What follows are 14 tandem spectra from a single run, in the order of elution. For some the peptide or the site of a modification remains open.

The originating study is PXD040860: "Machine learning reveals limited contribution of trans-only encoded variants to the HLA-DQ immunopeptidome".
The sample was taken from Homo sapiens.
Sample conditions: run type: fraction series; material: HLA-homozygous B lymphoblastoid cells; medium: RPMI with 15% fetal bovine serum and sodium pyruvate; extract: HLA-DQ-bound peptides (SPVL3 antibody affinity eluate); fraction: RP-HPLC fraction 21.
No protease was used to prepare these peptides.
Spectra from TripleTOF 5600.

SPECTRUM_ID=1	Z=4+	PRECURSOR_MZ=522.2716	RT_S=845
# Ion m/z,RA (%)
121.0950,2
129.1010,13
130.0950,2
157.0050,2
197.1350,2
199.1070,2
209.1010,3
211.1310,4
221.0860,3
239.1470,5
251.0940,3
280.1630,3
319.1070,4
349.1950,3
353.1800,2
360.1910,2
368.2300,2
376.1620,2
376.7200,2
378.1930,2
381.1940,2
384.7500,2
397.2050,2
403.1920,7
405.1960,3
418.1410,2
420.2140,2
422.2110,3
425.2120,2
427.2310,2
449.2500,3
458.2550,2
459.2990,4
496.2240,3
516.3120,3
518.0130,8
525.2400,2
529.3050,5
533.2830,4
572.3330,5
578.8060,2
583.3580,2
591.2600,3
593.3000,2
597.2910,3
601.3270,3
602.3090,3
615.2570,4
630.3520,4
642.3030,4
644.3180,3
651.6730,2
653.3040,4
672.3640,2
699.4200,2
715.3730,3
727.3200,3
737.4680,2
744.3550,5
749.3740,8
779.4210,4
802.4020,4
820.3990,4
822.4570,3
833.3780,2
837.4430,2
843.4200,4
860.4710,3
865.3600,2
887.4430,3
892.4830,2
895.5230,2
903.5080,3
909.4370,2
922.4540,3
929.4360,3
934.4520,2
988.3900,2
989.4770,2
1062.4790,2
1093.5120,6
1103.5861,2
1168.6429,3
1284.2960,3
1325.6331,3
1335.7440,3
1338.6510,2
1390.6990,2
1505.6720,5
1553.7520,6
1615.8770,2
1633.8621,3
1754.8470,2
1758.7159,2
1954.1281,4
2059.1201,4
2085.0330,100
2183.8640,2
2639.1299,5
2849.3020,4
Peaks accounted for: 129.1010: b2 2+; 749.3740: y7; 518.0130: p-NH3 4+; 1553.7520: b13; 744.3550: b6-NH3; 533.2830: b4; 843.4200: b7-NH3; 820.3990: y8; 802.4020: y8-H2O; 422.2110: b7-NH3 2+; 405.1960: y4; 860.4710: b7; 381.1940: b6 2+; 368.2300: b3-H2O
Peptide: KKEM[Oxidation]LDVKFMADTKIADS, probable, 90%

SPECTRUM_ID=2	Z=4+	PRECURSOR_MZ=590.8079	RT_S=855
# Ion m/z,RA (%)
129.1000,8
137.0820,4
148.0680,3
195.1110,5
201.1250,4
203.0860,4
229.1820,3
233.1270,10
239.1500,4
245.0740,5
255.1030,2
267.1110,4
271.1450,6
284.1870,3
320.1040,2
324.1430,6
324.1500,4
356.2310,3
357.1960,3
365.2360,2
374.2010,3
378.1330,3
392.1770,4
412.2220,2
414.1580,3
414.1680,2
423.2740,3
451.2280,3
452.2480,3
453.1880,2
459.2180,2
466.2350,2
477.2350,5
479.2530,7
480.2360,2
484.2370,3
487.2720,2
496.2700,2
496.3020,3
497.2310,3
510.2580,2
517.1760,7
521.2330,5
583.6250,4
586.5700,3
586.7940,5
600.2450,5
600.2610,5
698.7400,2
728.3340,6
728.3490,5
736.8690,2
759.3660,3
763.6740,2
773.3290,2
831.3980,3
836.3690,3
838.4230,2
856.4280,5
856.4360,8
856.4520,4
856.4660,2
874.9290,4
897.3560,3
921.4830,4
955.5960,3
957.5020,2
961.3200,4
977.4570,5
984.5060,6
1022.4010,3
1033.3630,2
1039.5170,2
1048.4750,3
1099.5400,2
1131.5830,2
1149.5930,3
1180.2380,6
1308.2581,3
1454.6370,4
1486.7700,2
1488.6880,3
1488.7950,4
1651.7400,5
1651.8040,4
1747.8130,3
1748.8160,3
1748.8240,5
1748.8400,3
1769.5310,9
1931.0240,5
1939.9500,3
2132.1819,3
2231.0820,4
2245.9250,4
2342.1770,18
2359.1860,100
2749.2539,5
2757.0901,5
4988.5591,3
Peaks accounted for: 984.5060: y7; 728.3340: y5; 1748.8240: y13; 600.2450: y4; 856.4280: y6; 1651.8040: y12; 239.1500: b2-H2O; 874.9290: y13 2+; 583.6250: y13 3+; 414.1580: y3; 1488.6880: y11; 484.2370: y7-NH3 2+; 1486.7700: b12-H2O; 459.2180: y10 3+; 1131.5830: y8; 838.4230: y6-H2O
Peptide: KQKVQPYLDEFQKKWHEE, probable, 90%

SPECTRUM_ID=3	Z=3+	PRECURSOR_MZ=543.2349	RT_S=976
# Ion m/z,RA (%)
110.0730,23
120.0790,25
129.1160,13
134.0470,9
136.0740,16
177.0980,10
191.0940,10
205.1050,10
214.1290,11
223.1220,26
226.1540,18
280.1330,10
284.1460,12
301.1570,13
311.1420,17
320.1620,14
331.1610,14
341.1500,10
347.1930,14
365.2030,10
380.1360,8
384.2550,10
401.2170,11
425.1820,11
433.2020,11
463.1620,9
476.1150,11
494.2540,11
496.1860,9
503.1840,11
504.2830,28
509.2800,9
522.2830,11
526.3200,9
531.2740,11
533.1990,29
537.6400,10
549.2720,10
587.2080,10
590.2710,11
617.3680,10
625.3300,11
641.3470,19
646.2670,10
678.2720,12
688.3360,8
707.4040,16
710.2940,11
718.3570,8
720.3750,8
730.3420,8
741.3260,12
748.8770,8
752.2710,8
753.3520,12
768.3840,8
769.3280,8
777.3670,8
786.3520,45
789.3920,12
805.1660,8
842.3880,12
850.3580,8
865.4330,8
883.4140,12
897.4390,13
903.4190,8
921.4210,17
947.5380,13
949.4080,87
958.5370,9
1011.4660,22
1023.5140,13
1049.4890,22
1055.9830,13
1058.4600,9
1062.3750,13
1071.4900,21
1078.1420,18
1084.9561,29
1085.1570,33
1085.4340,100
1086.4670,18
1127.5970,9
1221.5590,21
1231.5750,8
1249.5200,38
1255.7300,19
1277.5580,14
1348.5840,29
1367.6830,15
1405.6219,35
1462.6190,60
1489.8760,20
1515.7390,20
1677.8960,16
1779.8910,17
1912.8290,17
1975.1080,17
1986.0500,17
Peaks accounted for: none made
Peptide: no peptide assigned

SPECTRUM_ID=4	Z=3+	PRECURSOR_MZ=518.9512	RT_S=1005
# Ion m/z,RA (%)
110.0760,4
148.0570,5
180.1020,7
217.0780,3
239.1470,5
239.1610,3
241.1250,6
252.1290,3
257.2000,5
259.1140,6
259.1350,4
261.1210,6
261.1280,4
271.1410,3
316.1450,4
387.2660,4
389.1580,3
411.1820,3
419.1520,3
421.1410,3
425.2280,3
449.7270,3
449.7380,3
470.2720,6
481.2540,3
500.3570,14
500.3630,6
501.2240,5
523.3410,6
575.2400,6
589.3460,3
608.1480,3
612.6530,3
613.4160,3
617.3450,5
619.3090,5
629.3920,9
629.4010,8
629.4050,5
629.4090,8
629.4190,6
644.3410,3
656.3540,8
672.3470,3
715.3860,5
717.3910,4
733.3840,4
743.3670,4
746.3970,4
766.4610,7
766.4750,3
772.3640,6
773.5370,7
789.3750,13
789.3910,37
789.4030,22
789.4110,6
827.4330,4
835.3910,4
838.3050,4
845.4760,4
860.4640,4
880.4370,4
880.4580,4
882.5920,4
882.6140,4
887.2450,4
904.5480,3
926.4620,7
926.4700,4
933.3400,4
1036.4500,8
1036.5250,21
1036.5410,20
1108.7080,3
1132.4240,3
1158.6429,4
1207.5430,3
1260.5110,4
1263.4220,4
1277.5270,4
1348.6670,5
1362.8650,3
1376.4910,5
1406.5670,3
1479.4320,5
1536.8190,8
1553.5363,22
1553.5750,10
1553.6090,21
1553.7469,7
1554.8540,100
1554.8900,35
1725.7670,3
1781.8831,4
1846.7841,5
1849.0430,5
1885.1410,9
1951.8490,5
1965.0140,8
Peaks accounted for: 1554.8540: p; 789.3910: b7; 500.3570: y4; 656.3540: b6-H2O; 629.4010: y5; 766.4610: y6; 926.4620: b8; 772.3640: b7-NH3; 470.2720: b4; 617.3450: b5; 387.2660: y3; 589.3460: a5
Peptide: RELAFGDHELVIR, probable, 90%

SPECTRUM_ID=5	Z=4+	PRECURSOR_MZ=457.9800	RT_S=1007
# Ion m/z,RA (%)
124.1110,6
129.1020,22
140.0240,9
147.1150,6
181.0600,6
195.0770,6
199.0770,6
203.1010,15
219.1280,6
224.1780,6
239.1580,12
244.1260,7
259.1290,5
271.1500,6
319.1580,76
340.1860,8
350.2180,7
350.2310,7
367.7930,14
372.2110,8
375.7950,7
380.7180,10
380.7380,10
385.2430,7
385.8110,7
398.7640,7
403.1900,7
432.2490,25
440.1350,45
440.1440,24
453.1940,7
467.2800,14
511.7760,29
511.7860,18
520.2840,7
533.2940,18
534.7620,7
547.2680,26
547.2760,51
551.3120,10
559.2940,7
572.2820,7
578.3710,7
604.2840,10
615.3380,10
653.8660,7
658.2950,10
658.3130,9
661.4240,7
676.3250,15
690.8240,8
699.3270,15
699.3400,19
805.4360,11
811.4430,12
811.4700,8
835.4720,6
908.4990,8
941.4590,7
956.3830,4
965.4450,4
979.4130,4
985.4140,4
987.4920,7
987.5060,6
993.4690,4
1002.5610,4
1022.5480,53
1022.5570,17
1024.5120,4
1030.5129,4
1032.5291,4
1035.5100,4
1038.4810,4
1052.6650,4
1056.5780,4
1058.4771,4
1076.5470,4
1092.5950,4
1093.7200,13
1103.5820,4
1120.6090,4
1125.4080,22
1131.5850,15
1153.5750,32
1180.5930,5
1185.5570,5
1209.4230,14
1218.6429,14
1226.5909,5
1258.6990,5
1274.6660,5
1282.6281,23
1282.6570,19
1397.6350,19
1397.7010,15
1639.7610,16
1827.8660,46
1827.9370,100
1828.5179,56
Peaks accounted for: 319.1580: y3; 1022.5480: b9; 547.2760: y5; 1153.5750: b10; 511.7760: b9 2+; 432.2490: y4; 1282.6281: b11; 129.1020: y1-H2O; 1397.6350: b12; 676.3250: y6; 699.3270: b12 2+; 658.3130: y6-H2O; 372.2110: b7-NH3 2+; 690.8240: b12-NH3 2+; 572.2820: y15 3+; 244.1260: y2-H2O; 350.2180: internal IVH; 195.0770: b2-NH3; 147.1150: y1
Peptide: NPKIVHAFDMEDLGDK, probable, 90%

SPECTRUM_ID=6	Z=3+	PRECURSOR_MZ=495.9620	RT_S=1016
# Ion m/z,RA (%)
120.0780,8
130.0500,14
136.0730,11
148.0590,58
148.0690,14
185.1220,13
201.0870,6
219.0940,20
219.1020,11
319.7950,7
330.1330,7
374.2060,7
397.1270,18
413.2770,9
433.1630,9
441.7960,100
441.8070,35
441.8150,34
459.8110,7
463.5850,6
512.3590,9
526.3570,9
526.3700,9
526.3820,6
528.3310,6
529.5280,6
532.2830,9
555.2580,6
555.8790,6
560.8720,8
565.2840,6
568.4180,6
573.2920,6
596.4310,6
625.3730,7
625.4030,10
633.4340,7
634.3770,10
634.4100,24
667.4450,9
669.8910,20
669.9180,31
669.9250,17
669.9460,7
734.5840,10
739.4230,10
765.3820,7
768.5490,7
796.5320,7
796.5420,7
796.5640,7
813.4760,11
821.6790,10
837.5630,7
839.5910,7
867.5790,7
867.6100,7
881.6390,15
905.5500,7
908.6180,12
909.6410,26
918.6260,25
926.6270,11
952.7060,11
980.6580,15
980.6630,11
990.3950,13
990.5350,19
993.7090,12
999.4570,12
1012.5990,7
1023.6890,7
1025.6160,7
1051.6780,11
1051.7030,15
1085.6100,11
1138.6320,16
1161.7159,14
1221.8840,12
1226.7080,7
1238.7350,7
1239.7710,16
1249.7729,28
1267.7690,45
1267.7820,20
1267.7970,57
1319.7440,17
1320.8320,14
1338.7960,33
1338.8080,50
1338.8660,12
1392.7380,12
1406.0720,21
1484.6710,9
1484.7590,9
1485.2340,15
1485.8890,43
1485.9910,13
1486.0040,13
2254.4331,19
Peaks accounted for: 148.0590: y1; 1338.8080: b13; 1267.7690: b12; 669.9180: b13 2+; 1249.7729: b12-H2O; 909.6410: b8; 219.0940: y2; 1051.7030: b10; 130.0500: y1-H2O; 980.6630: b9; 526.3570: b10 2+; 413.2770: internal IVSL; 560.8720: b11-H2O 2+; 120.0780: b2-NH3 2+; 330.1330: y3-H2O; 796.5420: b7; 768.5490: a7; 625.3730: b12-H2O 2+; 596.4310: b5; 201.0870: y2-H2O
Peptide: VRKIVSLLAASEAE, secure, 99%

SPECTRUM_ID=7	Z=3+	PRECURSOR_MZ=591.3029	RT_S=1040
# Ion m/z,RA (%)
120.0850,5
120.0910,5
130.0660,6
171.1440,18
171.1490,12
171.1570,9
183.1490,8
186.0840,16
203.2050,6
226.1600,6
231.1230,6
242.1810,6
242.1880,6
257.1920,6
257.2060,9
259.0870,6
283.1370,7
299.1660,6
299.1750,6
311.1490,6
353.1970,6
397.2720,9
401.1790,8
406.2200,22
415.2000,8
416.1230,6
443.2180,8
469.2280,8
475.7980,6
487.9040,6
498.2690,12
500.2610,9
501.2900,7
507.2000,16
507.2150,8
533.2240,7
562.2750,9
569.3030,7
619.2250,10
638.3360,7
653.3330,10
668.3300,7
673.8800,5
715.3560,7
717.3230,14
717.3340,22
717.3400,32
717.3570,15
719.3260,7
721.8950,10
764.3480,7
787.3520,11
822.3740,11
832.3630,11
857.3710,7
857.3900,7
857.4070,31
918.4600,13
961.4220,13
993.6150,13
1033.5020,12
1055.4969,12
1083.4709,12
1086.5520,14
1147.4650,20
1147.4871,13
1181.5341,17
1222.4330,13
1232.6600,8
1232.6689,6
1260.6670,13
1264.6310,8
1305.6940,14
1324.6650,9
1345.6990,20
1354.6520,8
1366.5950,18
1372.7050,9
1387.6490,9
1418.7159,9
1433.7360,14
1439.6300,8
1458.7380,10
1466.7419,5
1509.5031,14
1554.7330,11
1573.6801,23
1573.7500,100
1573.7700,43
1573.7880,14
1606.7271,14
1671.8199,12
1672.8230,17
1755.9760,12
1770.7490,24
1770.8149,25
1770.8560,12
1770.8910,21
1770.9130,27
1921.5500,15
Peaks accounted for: 1573.7500: y14; 717.3400: y6; 1147.4650: y10; 1672.8230: y15; 507.2000: y4; 961.4220: y8; 171.1490: a2; 1083.4709: y10-CH4SO; 832.3630: y7
Peptide: VVGQLKADEDPIM[Oxidation]GFH, probable, 90%

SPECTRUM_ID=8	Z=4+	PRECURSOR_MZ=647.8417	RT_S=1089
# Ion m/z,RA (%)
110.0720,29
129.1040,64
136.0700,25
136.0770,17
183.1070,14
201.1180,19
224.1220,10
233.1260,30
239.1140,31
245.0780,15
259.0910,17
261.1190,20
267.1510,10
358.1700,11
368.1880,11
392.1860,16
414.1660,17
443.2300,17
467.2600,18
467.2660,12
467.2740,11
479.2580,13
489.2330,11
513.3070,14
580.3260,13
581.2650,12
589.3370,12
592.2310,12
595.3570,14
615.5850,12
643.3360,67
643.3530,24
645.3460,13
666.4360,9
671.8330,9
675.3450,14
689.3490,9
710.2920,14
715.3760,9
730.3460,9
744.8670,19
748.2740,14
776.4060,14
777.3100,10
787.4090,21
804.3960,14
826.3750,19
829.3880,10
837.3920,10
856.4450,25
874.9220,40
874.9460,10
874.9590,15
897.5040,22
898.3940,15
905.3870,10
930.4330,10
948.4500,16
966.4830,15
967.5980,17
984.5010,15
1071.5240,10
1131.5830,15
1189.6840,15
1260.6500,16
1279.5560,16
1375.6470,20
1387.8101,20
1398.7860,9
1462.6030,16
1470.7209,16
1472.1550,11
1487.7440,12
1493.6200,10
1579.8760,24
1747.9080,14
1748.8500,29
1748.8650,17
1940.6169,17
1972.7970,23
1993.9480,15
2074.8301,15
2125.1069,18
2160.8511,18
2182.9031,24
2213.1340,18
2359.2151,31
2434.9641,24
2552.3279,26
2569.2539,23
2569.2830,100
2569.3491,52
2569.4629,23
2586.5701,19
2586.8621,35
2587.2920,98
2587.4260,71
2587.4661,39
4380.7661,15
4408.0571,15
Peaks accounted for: 643.3360: p-H2O 4+; 874.9220: y13 2+; 110.0720: imm(H); 1748.8500: y13; 856.4450: y6; 787.4090: y18 3+; 1375.6470: y10; 744.8670: y11 2+; 467.2600: b4-H2O; 259.0910: y2-H2O; 414.1660: y3; 136.0770: imm(Y); 1470.7209: y11-H2O; 1131.5830: y8; 984.5010: y7; 966.4830: y7-H2O; 595.3570: b5-H2O; 930.4330: y14-NH3 2+
Peptide: EVKQKVQPYLDEFQKKWHEE, probable, 90%

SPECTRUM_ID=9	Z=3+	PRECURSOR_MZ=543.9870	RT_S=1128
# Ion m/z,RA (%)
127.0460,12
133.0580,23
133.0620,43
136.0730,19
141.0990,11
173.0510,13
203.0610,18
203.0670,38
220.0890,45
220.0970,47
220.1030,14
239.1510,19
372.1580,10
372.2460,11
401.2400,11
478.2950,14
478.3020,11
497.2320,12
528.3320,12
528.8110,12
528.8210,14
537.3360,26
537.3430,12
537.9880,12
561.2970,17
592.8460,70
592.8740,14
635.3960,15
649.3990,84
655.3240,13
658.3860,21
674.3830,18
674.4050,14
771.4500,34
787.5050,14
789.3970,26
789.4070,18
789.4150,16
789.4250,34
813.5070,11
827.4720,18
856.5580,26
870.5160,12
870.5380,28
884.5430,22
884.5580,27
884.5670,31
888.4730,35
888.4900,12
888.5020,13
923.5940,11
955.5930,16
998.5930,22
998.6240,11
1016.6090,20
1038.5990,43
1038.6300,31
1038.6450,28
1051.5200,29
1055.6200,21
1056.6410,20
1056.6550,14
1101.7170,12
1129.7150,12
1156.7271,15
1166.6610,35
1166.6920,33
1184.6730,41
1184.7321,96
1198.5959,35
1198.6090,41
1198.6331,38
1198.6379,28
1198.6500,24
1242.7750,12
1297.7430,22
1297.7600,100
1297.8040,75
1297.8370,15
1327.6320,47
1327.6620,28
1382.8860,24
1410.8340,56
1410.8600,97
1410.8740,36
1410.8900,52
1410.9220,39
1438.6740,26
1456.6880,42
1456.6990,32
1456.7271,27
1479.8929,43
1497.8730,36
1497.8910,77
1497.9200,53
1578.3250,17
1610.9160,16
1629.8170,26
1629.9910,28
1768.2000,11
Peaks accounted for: 1297.7600: b12; 1410.8600: b13; 649.3990: b12 2+; 1497.8910: b14; 592.8460: b11 2+; 220.0890: y2; 133.0620: y1; 1479.8929: b14-H2O; 1184.6730: b11; 203.0670: y2-NH3; 771.4500: b7; 1166.6920: b11-H2O; 1038.6300: b10-H2O; 856.5580: a8; 884.5430: b8; 658.3860: b6; 1056.6410: b10; 674.3830: y12-NH3 2+; 955.5930: b9; 478.2950: b9 2+; 528.8210: b10 2+; 537.9880: p-H2O 3+
Peptide: APPVRHLIATQLLSN, secure, 99%

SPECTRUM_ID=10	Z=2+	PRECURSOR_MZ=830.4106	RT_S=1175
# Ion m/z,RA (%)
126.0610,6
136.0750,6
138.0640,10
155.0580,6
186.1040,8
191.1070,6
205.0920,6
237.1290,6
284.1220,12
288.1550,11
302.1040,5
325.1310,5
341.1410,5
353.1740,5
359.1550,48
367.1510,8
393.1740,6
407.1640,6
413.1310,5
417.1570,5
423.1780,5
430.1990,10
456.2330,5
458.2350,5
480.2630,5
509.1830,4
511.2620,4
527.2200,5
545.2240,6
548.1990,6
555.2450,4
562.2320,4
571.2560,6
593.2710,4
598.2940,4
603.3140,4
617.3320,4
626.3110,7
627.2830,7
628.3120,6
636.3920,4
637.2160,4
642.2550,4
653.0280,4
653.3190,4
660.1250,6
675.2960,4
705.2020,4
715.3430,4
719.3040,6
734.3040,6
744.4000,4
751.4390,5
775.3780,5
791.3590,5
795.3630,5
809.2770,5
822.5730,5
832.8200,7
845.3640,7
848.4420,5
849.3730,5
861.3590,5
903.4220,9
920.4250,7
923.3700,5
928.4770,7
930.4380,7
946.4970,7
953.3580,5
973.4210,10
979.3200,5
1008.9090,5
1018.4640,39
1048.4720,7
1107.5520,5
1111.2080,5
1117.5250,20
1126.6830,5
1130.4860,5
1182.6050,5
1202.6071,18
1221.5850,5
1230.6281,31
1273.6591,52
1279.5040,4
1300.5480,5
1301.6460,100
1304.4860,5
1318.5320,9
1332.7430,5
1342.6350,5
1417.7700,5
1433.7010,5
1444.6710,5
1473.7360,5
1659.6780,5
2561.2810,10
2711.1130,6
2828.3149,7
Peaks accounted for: 1301.6460: b12; 1273.6591: a12; 359.1550: y4; 1018.4640: b9; 1230.6281: b11; 1117.5250: b10; 430.1990: y5; 903.4220: b8; 628.3120: b6; 341.1410: y4-H2O; 1342.6350: y13-H2O; 775.3780: b7
Peptide: VAERDGFQDVLAPGEG, probable, 90%

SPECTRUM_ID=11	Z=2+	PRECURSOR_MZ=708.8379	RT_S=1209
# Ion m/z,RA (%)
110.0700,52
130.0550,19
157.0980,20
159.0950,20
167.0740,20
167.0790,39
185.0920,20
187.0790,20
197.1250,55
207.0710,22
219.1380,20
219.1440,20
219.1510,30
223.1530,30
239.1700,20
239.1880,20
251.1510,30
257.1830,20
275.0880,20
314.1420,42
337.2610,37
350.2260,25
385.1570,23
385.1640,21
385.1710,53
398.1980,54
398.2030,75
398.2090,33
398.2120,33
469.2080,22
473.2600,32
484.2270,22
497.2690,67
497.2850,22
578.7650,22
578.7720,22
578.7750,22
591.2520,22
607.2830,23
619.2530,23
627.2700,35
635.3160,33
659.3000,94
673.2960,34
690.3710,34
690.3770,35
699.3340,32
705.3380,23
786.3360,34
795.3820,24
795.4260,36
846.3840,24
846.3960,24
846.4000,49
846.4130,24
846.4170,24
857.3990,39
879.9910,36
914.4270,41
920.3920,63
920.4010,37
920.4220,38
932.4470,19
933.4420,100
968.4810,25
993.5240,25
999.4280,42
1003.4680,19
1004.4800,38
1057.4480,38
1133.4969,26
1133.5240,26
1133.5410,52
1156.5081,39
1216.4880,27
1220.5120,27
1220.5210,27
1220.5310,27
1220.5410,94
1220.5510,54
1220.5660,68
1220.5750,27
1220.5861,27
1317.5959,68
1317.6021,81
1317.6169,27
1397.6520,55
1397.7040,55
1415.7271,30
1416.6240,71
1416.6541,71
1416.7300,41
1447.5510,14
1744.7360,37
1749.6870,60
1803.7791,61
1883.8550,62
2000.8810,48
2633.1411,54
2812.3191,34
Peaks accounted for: 933.4420: y8; 1220.5410: y11; 659.3000: y12 2+; 398.2030: y3; 1317.5959: y12; 497.2690: y4; 197.1250: b2; 385.1710: internal PSEA; 110.0700: imm(H); 846.4000: y7; 1156.5081: b11; 1004.4800: y9; 920.4010: b9; 635.3160: b12 2+; 699.3340: y6; 1133.5240: y10; 578.7650: b11 2+
Peptide: VPSEASFSDVHLE, secure, 99%

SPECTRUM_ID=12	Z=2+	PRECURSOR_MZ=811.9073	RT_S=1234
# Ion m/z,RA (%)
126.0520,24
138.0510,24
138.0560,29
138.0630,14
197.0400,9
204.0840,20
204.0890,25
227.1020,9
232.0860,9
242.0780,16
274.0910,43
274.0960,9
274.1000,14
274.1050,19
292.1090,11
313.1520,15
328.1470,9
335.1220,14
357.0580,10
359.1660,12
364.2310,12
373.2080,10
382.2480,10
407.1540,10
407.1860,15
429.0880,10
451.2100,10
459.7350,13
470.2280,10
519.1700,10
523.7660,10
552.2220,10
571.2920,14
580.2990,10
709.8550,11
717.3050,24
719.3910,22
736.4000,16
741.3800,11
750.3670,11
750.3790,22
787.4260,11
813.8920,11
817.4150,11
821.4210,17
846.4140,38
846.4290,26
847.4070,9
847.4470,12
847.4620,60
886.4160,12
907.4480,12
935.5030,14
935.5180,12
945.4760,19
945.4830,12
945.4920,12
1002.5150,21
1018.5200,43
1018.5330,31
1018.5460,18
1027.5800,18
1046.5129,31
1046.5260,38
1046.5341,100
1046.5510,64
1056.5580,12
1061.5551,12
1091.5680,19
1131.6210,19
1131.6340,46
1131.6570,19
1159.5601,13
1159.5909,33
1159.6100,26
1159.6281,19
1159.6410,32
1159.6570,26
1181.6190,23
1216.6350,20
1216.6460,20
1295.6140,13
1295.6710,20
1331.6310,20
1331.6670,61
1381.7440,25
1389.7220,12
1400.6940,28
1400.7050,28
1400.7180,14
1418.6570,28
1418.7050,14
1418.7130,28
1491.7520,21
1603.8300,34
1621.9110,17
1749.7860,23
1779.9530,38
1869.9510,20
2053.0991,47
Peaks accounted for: 1331.6670: b12; 1046.5260: b9; 1018.5330: a9; 1400.6940: b13-H2O; 1159.6100: b10; 750.3790: b14-H2O 2+; 1295.6710: y12; 1216.6350: b11; 1131.6210: a10; 1418.7050: b13; 571.2920: b5; 459.7350: b8 2+; 847.4470: b7; 709.8550: b13 2+; 580.2990: b10 2+; 523.7660: b9 2+; 328.1470: b3
Peptide: TPESRYLAQIGDSVS, probable, 90%

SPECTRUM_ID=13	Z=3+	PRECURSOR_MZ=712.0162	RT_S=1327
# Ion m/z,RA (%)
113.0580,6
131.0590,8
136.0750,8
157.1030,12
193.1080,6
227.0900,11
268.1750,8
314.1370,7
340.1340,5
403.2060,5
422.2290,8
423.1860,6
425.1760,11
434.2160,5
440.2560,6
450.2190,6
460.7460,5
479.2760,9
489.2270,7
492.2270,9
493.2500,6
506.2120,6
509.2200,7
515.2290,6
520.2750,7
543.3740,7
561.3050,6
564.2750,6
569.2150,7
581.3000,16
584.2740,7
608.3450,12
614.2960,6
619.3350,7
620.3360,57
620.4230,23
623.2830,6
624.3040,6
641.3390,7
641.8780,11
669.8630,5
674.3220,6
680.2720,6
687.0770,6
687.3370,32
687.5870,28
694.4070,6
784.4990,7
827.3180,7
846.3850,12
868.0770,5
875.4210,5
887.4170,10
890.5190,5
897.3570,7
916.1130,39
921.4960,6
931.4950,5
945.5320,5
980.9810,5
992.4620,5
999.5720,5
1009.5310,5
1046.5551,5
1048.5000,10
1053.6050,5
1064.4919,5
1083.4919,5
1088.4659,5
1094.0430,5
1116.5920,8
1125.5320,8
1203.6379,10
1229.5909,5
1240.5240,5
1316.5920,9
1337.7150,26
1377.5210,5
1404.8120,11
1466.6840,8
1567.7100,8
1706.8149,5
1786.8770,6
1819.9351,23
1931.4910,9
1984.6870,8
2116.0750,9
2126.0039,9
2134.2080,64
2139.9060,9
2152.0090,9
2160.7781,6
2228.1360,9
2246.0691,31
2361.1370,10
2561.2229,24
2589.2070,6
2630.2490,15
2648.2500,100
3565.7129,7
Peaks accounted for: none made
Peptide: no peptide assigned

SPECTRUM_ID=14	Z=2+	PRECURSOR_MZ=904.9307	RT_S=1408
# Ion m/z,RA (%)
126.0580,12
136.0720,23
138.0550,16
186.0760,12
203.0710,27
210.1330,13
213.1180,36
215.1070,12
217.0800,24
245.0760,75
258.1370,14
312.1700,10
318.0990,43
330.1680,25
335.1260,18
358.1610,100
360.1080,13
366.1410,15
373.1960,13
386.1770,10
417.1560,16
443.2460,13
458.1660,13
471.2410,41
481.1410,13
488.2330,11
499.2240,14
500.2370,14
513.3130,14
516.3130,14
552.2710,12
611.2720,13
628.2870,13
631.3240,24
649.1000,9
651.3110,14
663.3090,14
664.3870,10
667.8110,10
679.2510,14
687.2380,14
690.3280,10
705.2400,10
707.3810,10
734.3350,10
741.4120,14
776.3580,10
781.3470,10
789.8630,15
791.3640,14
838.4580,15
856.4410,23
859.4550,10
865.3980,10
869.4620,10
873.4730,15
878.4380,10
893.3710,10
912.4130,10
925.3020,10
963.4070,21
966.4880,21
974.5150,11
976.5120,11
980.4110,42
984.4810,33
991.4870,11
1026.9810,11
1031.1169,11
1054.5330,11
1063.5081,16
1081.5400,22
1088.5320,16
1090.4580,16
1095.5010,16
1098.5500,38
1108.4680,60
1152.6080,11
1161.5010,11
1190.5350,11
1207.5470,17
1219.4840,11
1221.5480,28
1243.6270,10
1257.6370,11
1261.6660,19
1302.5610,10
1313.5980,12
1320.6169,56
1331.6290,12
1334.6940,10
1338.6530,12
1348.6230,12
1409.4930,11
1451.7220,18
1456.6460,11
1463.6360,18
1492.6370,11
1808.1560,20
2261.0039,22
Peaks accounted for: 358.1610: b3; 245.0760: b2; 1320.6169: y11-H2O; 471.2410: b4; 1098.5500: b9; 984.4810: b8; 330.1680: a3; 217.0800: a2; 856.4410: b7; 966.4880: b8-H2O; 1463.6360: b12; 1451.7220: y12; 789.8630: b13 2+; 443.2460: a4; 1348.6230: b11; 1331.6290: b11-NH3; 781.3470: b13-NH3 2+
Peptide: DELLQKEQNYSDDVL, secure, 99%